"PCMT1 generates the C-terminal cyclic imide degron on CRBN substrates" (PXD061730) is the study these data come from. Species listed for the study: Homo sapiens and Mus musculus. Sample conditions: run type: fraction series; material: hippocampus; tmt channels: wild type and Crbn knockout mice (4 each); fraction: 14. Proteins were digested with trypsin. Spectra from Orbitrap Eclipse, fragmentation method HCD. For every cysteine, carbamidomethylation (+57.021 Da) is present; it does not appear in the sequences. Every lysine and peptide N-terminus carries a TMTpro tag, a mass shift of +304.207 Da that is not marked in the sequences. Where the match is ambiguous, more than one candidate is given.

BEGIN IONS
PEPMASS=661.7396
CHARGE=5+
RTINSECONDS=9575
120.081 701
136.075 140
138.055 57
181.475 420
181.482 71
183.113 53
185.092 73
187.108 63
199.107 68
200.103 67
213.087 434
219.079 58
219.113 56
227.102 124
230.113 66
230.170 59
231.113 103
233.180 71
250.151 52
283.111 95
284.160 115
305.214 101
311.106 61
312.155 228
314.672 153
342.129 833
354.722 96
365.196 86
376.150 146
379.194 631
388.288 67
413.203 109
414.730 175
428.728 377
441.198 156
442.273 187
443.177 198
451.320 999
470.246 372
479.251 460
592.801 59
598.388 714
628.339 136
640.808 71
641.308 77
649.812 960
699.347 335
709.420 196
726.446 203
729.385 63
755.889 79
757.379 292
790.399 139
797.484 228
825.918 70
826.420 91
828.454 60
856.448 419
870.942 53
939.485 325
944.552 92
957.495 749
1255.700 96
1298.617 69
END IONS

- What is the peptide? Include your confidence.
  {"HGEEVTPEDVLSAAM(ox)YPDVFAQFK": "99%"}

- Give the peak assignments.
  451.320 y1, 598.388 y2, 726.446 y3, 797.484 y4, 944.552 y5, 1255.700 y8, 442.273 b1, 250.151 b2^2, 628.339 b3, 314.672 b3^2, 757.379 b4, 379.194 b4^2, 856.448 b5, 428.728 b5^2, 957.495 b6, 479.251 b6^2, 1298.617 b9, 649.812 b9^2, 699.347 b10^2, 755.889 b11^2, 709.420 y3-17, 939.485 b6-18, 470.246 b6-18^2, 640.808 b9-18^2, 790.399 b12-18^2, 825.918 b13-18^2, 729.385 a4, 828.454 a5, 185.092 internal PD-28, 199.107 internal TP, 200.103 internal AQ, 213.087 internal PD, 219.079 internal AM(ox), 219.113 internal FA, 227.102 internal PE, 230.113 internal SAA, 283.111 internal M(ox)Y-28, 311.106 internal M(ox)Y, 312.155 internal PDV, 342.129 internal PED, 376.150 internal YPD, 441.198 internal PEDV, 443.177 internal TPED, 120.081 Imm-F, 136.075 Imm-Y, 305.214 intact tag, 641.308 b9-18^2 isotope, 826.420 b13-18^2 isotope

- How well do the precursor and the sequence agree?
  The calculated m/z equals 661.7397; accordingly, the error equals -0.1 ppm.

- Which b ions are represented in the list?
  b1, b2, b3, b4, b5, b6, b9, b10 and b11.

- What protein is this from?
  Pyruvate carboxylase, mitochondrial (Pc, Q05920, Mus musculus), residues 998 to 1021; number of other genes with the same peptide: 1.

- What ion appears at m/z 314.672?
  That's b3^2 at m/z 314.672, in other words the first 3 residues (HGE), charge 2+.